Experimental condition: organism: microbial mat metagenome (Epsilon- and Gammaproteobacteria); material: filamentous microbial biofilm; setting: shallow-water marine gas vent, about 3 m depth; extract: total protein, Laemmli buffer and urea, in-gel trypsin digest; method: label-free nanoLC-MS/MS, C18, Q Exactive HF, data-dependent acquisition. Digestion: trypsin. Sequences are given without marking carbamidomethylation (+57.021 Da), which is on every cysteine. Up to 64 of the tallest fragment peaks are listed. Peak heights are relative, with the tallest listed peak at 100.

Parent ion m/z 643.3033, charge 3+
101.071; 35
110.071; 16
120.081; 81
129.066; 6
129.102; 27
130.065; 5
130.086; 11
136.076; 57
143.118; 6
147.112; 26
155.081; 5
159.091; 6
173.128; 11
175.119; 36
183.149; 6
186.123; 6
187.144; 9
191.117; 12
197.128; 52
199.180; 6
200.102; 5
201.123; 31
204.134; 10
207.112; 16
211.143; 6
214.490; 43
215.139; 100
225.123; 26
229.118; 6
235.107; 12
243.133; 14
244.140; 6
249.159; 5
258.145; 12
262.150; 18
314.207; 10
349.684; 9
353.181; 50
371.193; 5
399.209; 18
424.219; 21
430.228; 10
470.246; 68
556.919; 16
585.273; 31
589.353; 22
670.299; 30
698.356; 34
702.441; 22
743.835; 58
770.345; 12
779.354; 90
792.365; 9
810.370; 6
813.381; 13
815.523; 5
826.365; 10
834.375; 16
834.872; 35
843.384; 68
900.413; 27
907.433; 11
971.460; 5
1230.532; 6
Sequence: unidentified
Neutral mass: 1926.888 Da